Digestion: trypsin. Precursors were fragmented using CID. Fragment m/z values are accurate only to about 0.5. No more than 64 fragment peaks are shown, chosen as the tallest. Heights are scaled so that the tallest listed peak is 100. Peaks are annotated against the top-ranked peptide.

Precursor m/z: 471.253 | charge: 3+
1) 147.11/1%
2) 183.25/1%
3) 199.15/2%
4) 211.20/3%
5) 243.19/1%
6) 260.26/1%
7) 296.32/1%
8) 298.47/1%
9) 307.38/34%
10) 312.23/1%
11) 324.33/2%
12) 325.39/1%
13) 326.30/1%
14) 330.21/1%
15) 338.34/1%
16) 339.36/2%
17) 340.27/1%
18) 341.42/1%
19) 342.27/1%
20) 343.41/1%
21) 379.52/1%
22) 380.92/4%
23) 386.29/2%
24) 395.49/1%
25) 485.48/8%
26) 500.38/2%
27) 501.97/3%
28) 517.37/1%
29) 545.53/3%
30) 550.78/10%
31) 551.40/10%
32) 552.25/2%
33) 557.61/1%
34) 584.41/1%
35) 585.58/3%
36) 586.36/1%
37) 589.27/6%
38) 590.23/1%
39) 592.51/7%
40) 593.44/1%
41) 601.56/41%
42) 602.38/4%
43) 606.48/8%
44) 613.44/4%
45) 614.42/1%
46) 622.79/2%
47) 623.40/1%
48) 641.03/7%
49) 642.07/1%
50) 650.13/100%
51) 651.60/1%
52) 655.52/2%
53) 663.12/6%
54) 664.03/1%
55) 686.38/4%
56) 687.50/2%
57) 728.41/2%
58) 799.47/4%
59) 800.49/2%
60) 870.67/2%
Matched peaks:
728.41	y5
485.48	y8++
601.56	y10++
650.13	y11++
211.20	b2
307.38	b6++
592.51	y10-H2O++
641.03	y11-H2O++
550.78	y9++ or b10-H2O++
Likeliest peptide: IPTMVAADYRFK, almost certain
Mods: none; Molecular formula: C65H102N16O17S; Calculated monoisotopic mass: 1410.7330 Da; Neutral mass: 1410.737 Da; Stretches of unproven order: T3-M4, V5-A6, D8-K12